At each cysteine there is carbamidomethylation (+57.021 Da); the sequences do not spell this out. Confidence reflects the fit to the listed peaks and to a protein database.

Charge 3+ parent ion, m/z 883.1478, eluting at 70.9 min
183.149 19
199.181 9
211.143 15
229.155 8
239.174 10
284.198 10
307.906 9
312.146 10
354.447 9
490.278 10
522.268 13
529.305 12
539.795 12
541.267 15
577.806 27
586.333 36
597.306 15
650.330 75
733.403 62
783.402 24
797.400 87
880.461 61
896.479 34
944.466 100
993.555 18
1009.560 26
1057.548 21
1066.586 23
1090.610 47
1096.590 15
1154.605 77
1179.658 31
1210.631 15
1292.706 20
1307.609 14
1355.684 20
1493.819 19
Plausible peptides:
* GLLPEDAKEILLSNPLFFGATM(+15.99)VR [very likely, 90%]
Mods: oxidation on M22; Monoisotopic mass: 2646.4091 Da; Mass error: +4.7 ppm; Matched intensity: 68%; Bonds covered: 10 of 23; Protein match: Phosphate acetyltransferase (pta, B0M9X1); Position in protein: 90-113; Precursor neutral mass: 2646.422 Da; Residues the ladder does not order: G1-L3, P4-I10, S13-N14, G19-A20, T21-R24
Peak annotations:
| m/z | ion |
|---|---|
| 522.268 | y4 |
| 650.330 | y6 +GA |
| 797.400 | y7 +F |
| 944.466 | y8 +F |
| 1057.548 | y9 +L |
| 1154.605 | y10 +P |
| 577.806 | y10^2 |
| 1355.684 | y12 +SN |
| 284.198 | b3 +GLL |
| 1066.586 | b10 |
| 1179.658 | b11 +L |
| 1493.819 | b14 +LSN |
| 586.333 | y6-64 |
| 733.403 | y7-64 |
| 993.555 | y9-64 |
| 1090.610 | y10-64 |
| 183.149 | int LP-28 |
| 211.143 | int LP |

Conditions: Organisms in this study: Anaerostipes caccae and Pseudoramibacter alactolyticus. Recorded for this sample: material: cells; time: mid-exponential phase. Proteins were cut into peptides with trypsin. Setup: Q Exactive, HCD.